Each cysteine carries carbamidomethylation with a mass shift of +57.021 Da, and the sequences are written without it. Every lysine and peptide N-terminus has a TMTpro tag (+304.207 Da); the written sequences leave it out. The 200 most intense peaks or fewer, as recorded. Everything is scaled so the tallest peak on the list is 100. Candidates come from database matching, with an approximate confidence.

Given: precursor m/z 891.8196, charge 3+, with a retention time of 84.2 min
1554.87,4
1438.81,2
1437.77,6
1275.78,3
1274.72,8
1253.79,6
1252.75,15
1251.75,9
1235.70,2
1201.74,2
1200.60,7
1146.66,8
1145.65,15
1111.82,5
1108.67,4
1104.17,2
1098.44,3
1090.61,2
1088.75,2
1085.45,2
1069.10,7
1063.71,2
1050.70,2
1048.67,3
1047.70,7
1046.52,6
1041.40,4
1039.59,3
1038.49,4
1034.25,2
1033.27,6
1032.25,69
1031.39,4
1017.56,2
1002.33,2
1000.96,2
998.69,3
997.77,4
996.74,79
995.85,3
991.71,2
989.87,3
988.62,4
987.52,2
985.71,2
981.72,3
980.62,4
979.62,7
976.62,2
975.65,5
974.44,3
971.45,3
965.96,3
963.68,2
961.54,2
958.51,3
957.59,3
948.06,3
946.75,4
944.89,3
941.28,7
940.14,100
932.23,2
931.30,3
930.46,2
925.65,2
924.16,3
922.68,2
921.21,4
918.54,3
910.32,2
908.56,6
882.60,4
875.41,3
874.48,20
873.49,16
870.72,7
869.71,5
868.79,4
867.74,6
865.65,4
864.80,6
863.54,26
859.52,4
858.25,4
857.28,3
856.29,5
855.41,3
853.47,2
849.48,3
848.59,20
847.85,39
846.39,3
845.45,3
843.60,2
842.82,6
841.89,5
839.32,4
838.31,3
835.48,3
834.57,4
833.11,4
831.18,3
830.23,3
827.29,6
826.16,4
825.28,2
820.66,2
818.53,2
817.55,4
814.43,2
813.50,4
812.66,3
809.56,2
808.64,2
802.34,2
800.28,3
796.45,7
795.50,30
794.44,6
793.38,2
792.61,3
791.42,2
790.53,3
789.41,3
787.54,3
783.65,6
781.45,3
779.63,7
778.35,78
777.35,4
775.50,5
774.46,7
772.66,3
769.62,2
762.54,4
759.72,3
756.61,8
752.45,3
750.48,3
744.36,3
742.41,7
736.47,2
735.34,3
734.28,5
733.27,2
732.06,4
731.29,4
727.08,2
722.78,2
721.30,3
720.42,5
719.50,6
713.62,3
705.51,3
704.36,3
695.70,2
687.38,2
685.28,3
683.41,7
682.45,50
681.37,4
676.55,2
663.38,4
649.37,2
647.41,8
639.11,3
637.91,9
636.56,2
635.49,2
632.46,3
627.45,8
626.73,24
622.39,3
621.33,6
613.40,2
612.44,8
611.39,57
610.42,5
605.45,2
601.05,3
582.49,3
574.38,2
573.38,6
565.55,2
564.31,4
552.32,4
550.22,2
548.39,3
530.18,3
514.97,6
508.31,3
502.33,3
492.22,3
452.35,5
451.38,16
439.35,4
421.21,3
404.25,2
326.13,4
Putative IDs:
* DQQVVTAVEYQEAILACK [0.99]
Modifications: only the fixed ones
Molecular formula: C105[13C]14H195N25[15N]4O37S
Theoretical neutral mass: 2672.4340 Da
Precursor mass error: +1.1 ppm
Explained intensity: 43%
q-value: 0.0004
Protein: Junctional adhesion molecule B (JAM2, P57087)
Residues: 34-51
Protein's organism: Homo sapiens
Stretches of unproven order: D1-Q2, Q3-V5, A7-V8
Assignments:
* 940.14 = b14(2+)
* 996.74 = b15(2+)
* 1032.25 = b16(2+)
* 611.39 = y2
* 682.45 = y3
* 847.85 = b12(2+)
* 795.50 = y4
* 874.48 = b5
* 451.38 = y1
* 1145.65 = b8
* 637.91 = b9(2+)
* 612.44 = y2 iso1
* 1274.72 = b9
* 1146.66 = b8 iso1
* 683.41 = y3 iso1
* 796.45 = y4 iso1
* 979.62 = y6
* 1437.77 = b10
* 908.56 = y5
* 452.35 = y1 iso1
* 975.65 = b6
* 1108.67 = y7
* 980.62 = y6 iso1
* 548.39 = b2
* 875.41 = b5 iso1
* 1275.78 = b9 iso1
* 1438.81 = b10 iso1
* 976.62 = b6 iso1

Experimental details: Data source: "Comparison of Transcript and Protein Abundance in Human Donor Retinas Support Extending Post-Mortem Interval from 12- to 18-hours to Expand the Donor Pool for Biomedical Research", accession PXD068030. Sampled organism(s): Homo sapiens. Sample details: material: retina (macular punch inferior to fovea); mixed in multiplex: post-mortem interval 12 h and 18 h, 7 donors; fraction: high pH fraction 24% acetonitrile. Cleaved with trypsin. Spectra were acquired by CID fragmentation; the instrument was Orbitrap Eclipse. Fragments were measured at unit resolution, so match them within 0.5 m/z.